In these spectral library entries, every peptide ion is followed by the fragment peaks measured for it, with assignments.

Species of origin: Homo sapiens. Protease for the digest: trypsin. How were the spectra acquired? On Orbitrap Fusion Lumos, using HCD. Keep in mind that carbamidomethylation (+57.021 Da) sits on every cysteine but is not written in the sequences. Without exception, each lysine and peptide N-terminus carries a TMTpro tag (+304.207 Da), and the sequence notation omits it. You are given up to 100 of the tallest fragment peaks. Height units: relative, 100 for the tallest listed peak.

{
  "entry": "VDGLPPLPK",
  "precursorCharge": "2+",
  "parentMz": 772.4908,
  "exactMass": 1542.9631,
  "ms2": [[110.0714, 4], [120.0809, 1], [136.0758, 3], [178.4051, 18], [178.4118, 13], [178.4164, 1], [183.1490, 1, "LP-CO internal"], [195.1125, 1, "PP internal"], [211.1439, 1, "LP internal"], [230.1700, 8], [232.1767, 2], [233.1800, 3], [279.0972, 1], [305.2142, 8, "whole tag"], [308.1967, 4, "LPP internal"], [323.2252, 5], [336.1188, 2], [376.1286, 1], [376.2881, 6, "a1"], [380.1451, 1], [388.2881, 2], [393.2551, 1], [404.2829, 21, "b1"], [405.2489, 1, "PPLP internal"], [418.2983, 1], [423.2607, 2], [428.2848, 13, "y5 2+"], [433.2451, 1], [434.2576, 1], [451.3200, 10, "y1"], [505.2943, 2], [517.3670, 7], [519.3101, 17, "b2"], [547.3699, 1], [548.3729, 74, "y2"], [550.3889, 2], [551.3552, 1], [576.3315, 26, "b3"], [616.4359, 7], [618.3788, 4], [626.4000, 2], [661.4206, 33, "a4"], [661.4581, 7, "y3"], [671.4044, 2, "b4-H2O"], [688.4123, 1], [689.4153, 71, "b4"], [693.4286, 1], [694.4260, 4], [695.4257, 5], [698.4365, 3], [700.4443, 4], [702.4187, 2], [715.5039, 4], [719.4259, 4], [758.5095, 14, "y4"], [786.4679, 7, "b5"], [837.5510, 1], [854.5602, 2], [855.5621, 100, "y5"], [886.5679, 4], [968.6102, 2, "a7"], [996.6042, 11, "b7"], [998.5196, 1], [1025.6680, 5, "y7"], [1055.5397, 2], [1056.5438, 2], [1126.5771, 3], [1127.5795, 5], [1140.6925, 3, "y8"], [1239.7615, 1], [1314.8054, 1], [1381.8394, 1], [1382.8330, 7], [1383.8324, 8], [1386.8418, 4], [1387.8456, 7], [1388.8495, 9]]
}
Match confidence: secure

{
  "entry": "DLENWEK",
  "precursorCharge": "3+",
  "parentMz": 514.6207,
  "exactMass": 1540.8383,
  "ms2": [[110.0715, 1], [120.0810, 2], [136.0759, 1], [159.0918, 93, "immonium W"], [166.0864, 2], [169.0760, 1], [170.0601, 10], [178.4051, 12], [178.4118, 9], [187.0866, 3], [214.0862, 4], [216.1017, 2], [226.0822, 3], [226.1636, 2, "y1 2+"], [230.1702, 7], [232.1770, 2], [233.1803, 3], [239.0815, 1], [256.1081, 4], [267.1340, 1], [273.1345, 6, "NW-CO internal"], [281.6797, 3, "y2-H2O 2+"], [284.1030, 9], [299.1027, 2], [301.1292, 1, "NW internal"], [305.2146, 9, "whole tag"], [316.1292, 2, "WE internal"], [318.1452, 1], [323.2253, 2], [354.5468, 2], [366.2062, 2], [367.1401, 3], [372.7141, 1], [375.2115, 6, "y3-NH3 2+"], [388.2881, 4], [395.1350, 5], [419.2385, 1], [420.2415, 41, "b1"], [421.7391, 1], [434.2573, 4], [450.2332, 4], [450.3180, 3], [451.3202, 100, "y1"], [459.2380, 4], [473.2326, 1], [490.2956, 1], [505.3305, 6, "a2"], [508.9448, 2, "parent-NH3 3+"], [523.7593, 3], [532.3222, 1], [533.3256, 36, "b2"], [537.7569, 2], [547.3415, 7], [549.3003, 1], [562.3521, 18, "y2-H2O"], [564.3675, 1], [579.3599, 2], [580.3625, 55, "y2"], [605.8412, 1], [619.3372, 3], [634.3729, 8, "a3"], [644.3577, 1, "b3-H2O"], [661.3677, 1], [662.3679, 50, "b3"], [675.3994, 4], [679.3948, 3], [731.3903, 2], [732.4209, 2], [733.4243, 3], [744.4210, 2], [748.4157, 12, "a4"], [758.3994, 3, "b4-H2O"], [759.3854, 2, "b4-NH3"], [762.4324, 2], [766.4410, 7, "y3"], [775.4124, 2], [776.4103, 75, "b4"], [833.4321, 3], [880.4837, 1, "y4"], [917.4535, 4], [934.4883, 3], [945.4478, 7], [962.4787, 4]]
}
Match confidence: secure